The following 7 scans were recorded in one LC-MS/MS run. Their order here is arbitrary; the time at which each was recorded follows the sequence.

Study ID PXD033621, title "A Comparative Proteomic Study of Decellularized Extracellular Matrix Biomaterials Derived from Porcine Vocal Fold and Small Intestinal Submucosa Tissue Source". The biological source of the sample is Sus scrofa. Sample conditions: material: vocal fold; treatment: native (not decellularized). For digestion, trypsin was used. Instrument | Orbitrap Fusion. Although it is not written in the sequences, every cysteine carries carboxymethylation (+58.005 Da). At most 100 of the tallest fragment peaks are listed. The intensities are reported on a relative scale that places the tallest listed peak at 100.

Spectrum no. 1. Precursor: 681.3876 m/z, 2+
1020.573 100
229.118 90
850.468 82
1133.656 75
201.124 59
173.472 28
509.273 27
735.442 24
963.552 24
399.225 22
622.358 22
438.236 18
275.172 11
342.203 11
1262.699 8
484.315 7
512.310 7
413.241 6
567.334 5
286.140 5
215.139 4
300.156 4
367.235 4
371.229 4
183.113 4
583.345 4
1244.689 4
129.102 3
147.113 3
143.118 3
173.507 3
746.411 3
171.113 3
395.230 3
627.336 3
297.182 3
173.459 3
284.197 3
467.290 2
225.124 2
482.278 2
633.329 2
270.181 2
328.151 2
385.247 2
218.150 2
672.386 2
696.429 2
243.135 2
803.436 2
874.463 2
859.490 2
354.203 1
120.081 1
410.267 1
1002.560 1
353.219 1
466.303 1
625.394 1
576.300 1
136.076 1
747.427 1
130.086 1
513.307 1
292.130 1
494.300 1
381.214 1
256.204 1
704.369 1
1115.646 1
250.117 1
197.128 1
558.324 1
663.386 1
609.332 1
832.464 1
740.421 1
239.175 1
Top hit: VELGIDLLAYGAK (99%)
Fragment assignments:
y1-H2O: 129.102
y1-NH3: 130.086
immonium Y: 136.076
int. LG-CO: 143.118
y1: 147.113
int. LG: 171.113
a2: 201.124
int. EL-CO: 215.139
y2: 218.150
int. EL-H2O: 225.124
b2: 229.118
int. EL: 243.135
y3: 275.172
int. LGI: 284.197
int. GID: 286.140
int. AYG: 292.130
int. ELG: 300.156
b3: 342.203
a4: 371.229
b4-H2O: 381.214
b4: 399.225
int. ELGI: 413.241
y4: 438.236
y9²⁺: 482.278
a5: 484.315
b5-H2O: 494.300
y5: 509.273
b5: 512.310
y11-H2O²⁺: 558.324
y11²⁺: 567.334
b6-H2O: 609.332
y6: 622.358
b6: 627.336
precursor-H2O²⁺: 672.386
y7: 735.442
b7: 740.421
y8-H2O: 832.464
y8: 850.468
y9: 963.552
y10-H2O: 1002.560
y10: 1020.573
y11-H2O: 1115.646
y11: 1133.656
y12-H2O: 1244.689
y12: 1262.699
RT (min): 106.4

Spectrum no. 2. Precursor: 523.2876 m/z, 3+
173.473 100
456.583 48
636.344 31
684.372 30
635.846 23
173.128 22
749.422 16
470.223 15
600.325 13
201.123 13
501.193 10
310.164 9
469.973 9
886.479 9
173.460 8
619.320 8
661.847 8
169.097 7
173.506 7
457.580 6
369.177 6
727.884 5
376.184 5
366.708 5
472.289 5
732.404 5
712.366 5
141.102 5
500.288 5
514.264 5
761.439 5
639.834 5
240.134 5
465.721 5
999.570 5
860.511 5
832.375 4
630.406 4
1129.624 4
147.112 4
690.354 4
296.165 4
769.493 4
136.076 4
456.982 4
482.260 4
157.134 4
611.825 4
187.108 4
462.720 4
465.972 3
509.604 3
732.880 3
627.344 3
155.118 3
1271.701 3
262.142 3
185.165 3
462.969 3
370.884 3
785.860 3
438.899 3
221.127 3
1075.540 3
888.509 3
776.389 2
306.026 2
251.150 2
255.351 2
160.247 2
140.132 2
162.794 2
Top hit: LSPAAELHLIFNDK (99%)
Fragment assignments:
y1: 147.112
a2: 173.128
b2: 201.123
int. PAA: 240.134
y2: 262.142
y5-NH3²⁺: 310.164
int. PAAE: 369.177
y3: 376.184
y12³⁺: 456.583
int. PAAEL: 482.260
y8²⁺: 500.288
y10²⁺: 600.325
y5-NH3: 619.320
y11²⁺: 635.846
y5: 636.344
y12²⁺: 684.372
y13²⁺: 727.884
y6-NH3: 732.404
y6: 749.422
y7: 886.479
y8: 999.570
RT (min): 94.8

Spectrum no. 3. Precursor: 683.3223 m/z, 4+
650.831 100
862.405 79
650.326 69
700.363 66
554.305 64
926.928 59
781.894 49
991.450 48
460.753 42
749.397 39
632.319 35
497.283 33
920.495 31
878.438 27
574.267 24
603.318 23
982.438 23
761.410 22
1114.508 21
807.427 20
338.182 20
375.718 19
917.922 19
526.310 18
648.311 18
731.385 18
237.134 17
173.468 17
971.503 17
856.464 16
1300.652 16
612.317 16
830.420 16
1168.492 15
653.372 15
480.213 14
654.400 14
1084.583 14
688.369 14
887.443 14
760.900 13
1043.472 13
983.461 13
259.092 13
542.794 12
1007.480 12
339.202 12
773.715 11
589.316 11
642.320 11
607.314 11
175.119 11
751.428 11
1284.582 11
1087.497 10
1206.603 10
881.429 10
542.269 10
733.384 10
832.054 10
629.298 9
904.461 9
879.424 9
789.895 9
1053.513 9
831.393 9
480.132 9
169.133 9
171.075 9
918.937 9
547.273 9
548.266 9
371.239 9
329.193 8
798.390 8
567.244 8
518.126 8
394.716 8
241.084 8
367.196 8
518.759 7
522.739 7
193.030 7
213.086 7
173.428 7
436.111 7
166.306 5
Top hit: VHTPSGAVEECYVSELDSDKHTIR (99%)
Fragment assignments:
y1: 175.119
b2: 237.134
int. EE-H2O: 241.084
int. EE: 259.092
b3: 338.182
y3-H2O: 371.239
y4: 526.310
y9²⁺: 542.794
y10²⁺: 607.314
b7-H2O: 632.319
y11-NH3²⁺: 642.320
b7: 650.326
y11²⁺: 650.831
y5: 654.400
y12²⁺: 700.363
b8-H2O: 731.385
b8: 749.397
y6-H2O: 751.428
y13²⁺: 781.894
y22³⁺: 832.054
y7: 856.464
y14²⁺: 862.405
b9: 878.438
y15-H2O²⁺: 917.922
y15²⁺: 926.928
y8: 971.503
y16-H2O²⁺: 982.438
y16²⁺: 991.450
b10: 1007.480
y9: 1084.583
b11: 1168.492
y11: 1300.652
RT (min): 55.6

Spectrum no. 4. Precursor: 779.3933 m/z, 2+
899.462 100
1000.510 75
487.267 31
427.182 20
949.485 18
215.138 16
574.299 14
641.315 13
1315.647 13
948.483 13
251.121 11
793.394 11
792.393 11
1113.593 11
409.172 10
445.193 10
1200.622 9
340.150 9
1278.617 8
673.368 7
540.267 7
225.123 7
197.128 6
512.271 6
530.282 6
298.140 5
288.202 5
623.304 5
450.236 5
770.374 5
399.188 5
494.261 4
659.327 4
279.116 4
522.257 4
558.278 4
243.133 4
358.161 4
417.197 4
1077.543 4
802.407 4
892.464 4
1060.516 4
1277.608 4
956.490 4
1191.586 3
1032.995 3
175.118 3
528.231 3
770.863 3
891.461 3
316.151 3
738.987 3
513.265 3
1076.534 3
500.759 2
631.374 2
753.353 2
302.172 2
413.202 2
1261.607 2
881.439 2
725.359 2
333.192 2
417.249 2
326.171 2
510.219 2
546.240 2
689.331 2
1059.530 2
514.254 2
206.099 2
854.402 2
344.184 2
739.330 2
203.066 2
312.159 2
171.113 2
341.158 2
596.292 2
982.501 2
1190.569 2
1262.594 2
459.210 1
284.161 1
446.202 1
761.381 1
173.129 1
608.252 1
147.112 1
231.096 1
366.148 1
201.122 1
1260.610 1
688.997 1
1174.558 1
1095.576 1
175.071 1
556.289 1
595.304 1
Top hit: ELDSITPEVSPGWK (99%)
Fragment assignments:
y1: 147.112
int. SI-CO: 173.129
int. DS-CO: 175.071
int. SI: 201.122
int. DS: 203.066
a2: 215.138
b2-H2O: 225.123
b2: 243.133
int. VSP: 284.161
int. LDS-H2O: 298.140
int. SIT: 302.172
int. LDS: 316.151
int. PEV: 326.171
y2: 333.192
b3-H2O: 340.150
int. PGW: 341.158
b3: 358.161
int. PEVS: 413.202
a4: 417.197
b4-H2O: 427.182
b4: 445.193
y8²⁺: 450.236
y4: 487.267
y9²⁺: 500.759
a5: 530.282
b5-H2O: 540.267
y5-H2O: 556.289
b5: 558.278
y5: 574.299
b6-H2O: 641.315
b6: 659.327
y6: 673.368
y7: 802.407
y8: 899.462
y9-H2O: 982.501
y9: 1000.510
y10-H2O: 1095.576
y10: 1113.593
y11: 1200.622
y12: 1315.647
Likely interfering peptide: MFSNQGVCTLEIR [z=2] - y1 175.118, b2 279.116, y2 288.202, b3 366.148, y3 417.249, b5 608.252, y5 631.374, y6 792.393, y7 891.461, y8 948.483, y9 1076.534, y11 1277.608
RT (min): 76.2

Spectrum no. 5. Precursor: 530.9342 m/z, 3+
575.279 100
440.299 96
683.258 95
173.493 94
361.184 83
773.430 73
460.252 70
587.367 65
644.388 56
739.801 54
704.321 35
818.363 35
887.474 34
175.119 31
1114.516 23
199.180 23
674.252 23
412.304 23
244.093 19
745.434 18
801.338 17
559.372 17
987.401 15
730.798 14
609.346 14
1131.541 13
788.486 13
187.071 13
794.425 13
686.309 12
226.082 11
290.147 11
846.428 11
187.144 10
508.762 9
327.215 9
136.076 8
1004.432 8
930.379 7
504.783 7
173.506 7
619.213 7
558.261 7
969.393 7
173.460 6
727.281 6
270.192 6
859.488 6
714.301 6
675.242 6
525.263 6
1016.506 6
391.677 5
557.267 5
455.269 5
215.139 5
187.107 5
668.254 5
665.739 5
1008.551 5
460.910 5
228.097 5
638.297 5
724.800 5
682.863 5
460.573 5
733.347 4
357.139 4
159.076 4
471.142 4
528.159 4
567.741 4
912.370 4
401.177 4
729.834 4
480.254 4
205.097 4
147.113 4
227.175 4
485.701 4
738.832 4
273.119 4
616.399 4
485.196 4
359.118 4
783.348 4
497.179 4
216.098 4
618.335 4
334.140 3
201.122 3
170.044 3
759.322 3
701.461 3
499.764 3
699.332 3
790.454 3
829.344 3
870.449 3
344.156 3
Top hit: RIGIFGENEDVADR (99%)
Fragment assignments:
int. GE-CO: 159.076
y1: 175.119
int. GE: 187.071
int. FG: 205.097
int. EN-CO: 216.098
int. EN-H2O: 226.082
int. EN: 244.093
b2: 270.192
y2-NH3: 273.119
y2: 290.147
b3: 327.215
int. FGE: 334.140
y3-NH3: 344.156
int. NED: 359.118
y3: 361.184
y7-NH3²⁺: 401.177
a4: 412.304
b4: 440.299
y4: 460.252
b9²⁺: 508.762
precursor-NH3³⁺: 525.263
y5-H2O: 557.267
a5: 559.372
y10-NH3²⁺: 567.741
y5: 575.279
b5: 587.367
b6: 644.388
y6-H2O: 686.309
y6: 704.321
a7: 745.434
b7: 773.430
y7-NH3: 801.338
y7: 818.363
b8-NH3: 870.449
b8: 887.474
y8-NH3: 930.379
y9-NH3: 987.401
y9: 1004.432
b10-NH3: 1114.516
b10: 1131.541
RT (min): 54.1

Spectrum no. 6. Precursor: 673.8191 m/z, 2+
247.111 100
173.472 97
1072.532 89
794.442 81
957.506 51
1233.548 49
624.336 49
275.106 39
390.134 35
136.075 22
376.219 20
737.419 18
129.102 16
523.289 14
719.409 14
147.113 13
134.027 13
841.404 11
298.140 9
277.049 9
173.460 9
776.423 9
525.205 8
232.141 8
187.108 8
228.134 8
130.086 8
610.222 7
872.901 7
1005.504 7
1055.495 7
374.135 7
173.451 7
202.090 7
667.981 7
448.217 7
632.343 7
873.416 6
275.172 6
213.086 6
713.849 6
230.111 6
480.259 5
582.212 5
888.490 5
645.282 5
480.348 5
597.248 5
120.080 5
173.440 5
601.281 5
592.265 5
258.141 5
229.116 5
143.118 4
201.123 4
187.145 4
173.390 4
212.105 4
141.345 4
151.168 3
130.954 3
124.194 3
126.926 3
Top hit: ICDYGLTFTQK (99%)
Fragment assignments:
immonium F: 120.080
y1-H2O: 129.102
y1-NH3: 130.086
immonium Y: 136.075
y1: 147.113
a2: 247.111
b2: 275.106
y2: 275.172
int. CD: 277.049
y3: 376.219
b3: 390.134
y4: 523.289
b5: 610.222
y5: 624.336
y6-H2O: 719.409
y6: 737.419
y7: 794.442
y8: 957.506
y9: 1072.532
y10: 1233.548
RT (min): 73.5

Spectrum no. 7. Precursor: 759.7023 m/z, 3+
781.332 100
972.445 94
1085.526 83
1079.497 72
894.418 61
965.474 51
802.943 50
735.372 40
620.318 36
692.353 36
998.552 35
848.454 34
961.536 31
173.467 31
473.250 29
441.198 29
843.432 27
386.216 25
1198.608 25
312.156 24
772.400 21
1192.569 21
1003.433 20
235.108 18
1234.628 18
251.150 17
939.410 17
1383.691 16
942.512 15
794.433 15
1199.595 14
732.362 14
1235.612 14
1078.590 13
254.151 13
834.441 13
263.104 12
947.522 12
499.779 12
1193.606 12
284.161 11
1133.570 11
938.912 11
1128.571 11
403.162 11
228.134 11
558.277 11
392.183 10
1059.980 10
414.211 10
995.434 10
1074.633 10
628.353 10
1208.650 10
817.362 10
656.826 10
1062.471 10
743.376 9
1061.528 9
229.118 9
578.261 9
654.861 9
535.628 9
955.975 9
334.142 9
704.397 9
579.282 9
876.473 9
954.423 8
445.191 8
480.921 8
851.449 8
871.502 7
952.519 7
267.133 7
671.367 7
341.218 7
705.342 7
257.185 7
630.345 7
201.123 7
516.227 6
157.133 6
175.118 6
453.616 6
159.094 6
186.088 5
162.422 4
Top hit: HLYTLDGGDIINALCFSPNR (99%)
Fragment assignments:
y1: 175.118
int. NA: 186.088
int. LD-CO: 201.123
int. IN: 228.134
int. LD: 229.118
int. FS: 235.108
b2: 251.150
int. IIN: 341.218
y3: 386.216
b3: 414.211
y4: 473.250
y5: 620.318
b5: 628.353
b12²⁺: 656.826
b13²⁺: 692.353
b6: 743.376
y6: 781.332
y7: 894.418
b9-H2O: 954.423
b9: 972.445
y19-H2O²⁺: 1061.528
y9-NH3: 1062.471
y9: 1079.497
b10: 1085.526
y10: 1192.569
b11: 1198.608
b13: 1383.691
RT (min): 113.4